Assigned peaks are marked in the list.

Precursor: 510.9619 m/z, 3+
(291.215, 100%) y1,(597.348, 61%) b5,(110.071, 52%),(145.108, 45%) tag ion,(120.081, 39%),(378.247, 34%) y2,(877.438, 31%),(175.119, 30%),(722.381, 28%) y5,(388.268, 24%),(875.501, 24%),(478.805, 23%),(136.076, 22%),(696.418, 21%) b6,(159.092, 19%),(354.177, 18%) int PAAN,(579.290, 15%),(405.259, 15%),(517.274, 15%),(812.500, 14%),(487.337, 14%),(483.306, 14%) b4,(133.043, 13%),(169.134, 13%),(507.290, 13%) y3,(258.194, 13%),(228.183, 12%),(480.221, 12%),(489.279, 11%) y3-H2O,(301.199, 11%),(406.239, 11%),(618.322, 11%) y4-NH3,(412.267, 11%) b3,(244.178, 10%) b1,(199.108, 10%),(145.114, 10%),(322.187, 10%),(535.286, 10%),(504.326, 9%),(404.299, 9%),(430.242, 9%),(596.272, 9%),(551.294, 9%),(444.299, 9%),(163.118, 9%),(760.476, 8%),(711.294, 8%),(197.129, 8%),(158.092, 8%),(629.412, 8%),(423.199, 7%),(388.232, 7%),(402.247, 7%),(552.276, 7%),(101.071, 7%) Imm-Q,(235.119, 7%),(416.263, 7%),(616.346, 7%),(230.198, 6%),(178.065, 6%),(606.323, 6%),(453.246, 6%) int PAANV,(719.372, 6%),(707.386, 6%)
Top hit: [iTRAQ4plex]-VPAANVLSQESK[iTRAQ4plex] - 99%
PTMs: an iTRAQ 4-plex tag on the N-terminus and an iTRAQ 4-plex tag on K12 | Chemical formula: C61[13C]6H115N17[15N]2O21 | Theoretical neutral mass: 1529.8657 Da | Precursor error: -1.2 ppm | Matched intensity: 38% | Bonds covered: 9 of 11 | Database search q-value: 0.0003 | From protein: Isovaleryl-CoA dehydrogenase, mitochondrial (Ivd, Q9JHI5) | Residues: 261-272 | Species: Mus musculus

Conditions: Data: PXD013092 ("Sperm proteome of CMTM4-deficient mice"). Organism(s): Mus musculus. Sample details: material: sperm; itraq mix: Cmtm4 knockout and wild type. Peptides were generated by digestion with trypsin. The data come from Q Exactive.